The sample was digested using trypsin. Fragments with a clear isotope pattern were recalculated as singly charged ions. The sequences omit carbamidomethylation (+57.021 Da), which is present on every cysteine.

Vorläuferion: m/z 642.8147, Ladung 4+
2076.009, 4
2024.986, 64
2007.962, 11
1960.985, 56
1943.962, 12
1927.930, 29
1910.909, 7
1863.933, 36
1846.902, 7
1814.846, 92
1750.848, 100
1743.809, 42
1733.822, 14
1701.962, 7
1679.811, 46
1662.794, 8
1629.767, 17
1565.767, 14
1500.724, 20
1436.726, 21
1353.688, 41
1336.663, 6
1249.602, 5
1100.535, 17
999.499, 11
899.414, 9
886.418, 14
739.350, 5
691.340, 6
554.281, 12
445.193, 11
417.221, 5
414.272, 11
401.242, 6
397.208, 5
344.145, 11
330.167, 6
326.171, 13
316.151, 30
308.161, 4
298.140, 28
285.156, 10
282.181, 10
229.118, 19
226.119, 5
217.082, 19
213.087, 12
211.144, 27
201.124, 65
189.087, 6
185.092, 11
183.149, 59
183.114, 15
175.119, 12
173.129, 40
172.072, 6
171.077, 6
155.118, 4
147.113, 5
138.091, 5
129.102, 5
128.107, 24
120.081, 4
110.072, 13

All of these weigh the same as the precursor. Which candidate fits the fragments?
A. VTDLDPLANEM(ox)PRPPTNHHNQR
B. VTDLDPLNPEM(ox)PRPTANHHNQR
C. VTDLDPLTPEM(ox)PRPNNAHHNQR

VTDLDPLANEM(ox)PRPPTNHHNQR, choice A.

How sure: confident
Assignments:
immonium H 110.07
a2 173.13
y1 175.12
b2-H2O 183.11
internal PL-CO 183.15
internal DP-CO 185.09
internal TD-CO 189.09
b2 201.12
internal PL 211.14
internal DP 213.09
internal TD 217.08
internal DL 229.12
internal PLA 282.18
b3-H2O 298.14
b3 316.15
internal LDP 326.17
internal TDL 330.17
internal DLD 344.15
internal DPLA 397.21
y3 417.22
internal TDLD 445.19
y4 554.28
y5 691.34
y15-NH3²⁺ 899.41
y9 1100.54
y11-NH3 1336.66
y11 1353.69
y12-CH4SO 1436.73
y12 1500.72
b14 1565.77
y13 1629.77
y14-CH4SO 1679.81
y14 1743.81
y15-CH4SO 1750.85
y15 1814.85
y16-CH4SO 1863.93
y16-NH3 1910.91
y16 1927.93
y17-CH4SO 1960.99
y17-NH3 2007.96
y17 2024.99
y18-CH4SO 2076.01